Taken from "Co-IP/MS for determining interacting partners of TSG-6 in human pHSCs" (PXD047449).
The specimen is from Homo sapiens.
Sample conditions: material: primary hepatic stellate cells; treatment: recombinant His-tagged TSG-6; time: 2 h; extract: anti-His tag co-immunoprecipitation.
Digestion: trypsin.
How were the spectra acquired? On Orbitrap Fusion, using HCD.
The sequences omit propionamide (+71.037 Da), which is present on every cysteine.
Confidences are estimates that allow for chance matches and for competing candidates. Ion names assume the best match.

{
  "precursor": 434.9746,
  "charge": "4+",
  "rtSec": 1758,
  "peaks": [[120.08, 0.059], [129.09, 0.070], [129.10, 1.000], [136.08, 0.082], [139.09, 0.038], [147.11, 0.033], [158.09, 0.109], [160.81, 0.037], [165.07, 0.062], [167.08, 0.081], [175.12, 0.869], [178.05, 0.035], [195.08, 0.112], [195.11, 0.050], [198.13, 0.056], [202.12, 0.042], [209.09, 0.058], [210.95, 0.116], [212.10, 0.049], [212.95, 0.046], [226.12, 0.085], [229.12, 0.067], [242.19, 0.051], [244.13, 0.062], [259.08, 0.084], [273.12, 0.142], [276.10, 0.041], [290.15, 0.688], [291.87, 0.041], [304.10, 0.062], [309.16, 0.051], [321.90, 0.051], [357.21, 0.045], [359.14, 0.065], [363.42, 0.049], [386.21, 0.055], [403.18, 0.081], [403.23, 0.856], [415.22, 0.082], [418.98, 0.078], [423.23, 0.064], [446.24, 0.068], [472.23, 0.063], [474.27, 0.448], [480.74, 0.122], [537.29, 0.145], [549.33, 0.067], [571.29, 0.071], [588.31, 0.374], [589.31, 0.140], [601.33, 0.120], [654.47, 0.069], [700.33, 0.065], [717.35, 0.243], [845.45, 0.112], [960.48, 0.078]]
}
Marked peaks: {"158.09": "y1-17", "175.12": "y1", "202.12": "y3^2", "212.10": "b2-64", "229.12": "int(LD)", "242.19": "int(LK)", "244.13": "int(DK)", "259.08": "b2-17", "273.12": "y2-17", "276.10": "b2", "290.15": "y2", "357.21": "int(KLD)", "359.14": "b3-64", "386.21": "y3-17", "403.23": "y3", "418.98": "prec-64^4", "423.23": "y7^2", "472.23": "y8-17^2", "474.27": "y4", "480.74": "y8^2", "537.29": "y9^2", "571.29": "y5-17", "588.31": "y5", "601.33": "y10^2", "700.33": "y6-17", "717.35": "y6", "845.45": "y7", "960.48": "y8"}
Proposed peptide: M[Oxidation]QM[Oxidation]LKLDKENAIDR (50%); alternatively M[Oxidation]QM[Oxidation]LKLDKENALDR (50%)
These differ only by I and L, which have the same mass.
Observed mass: 1735.869 Da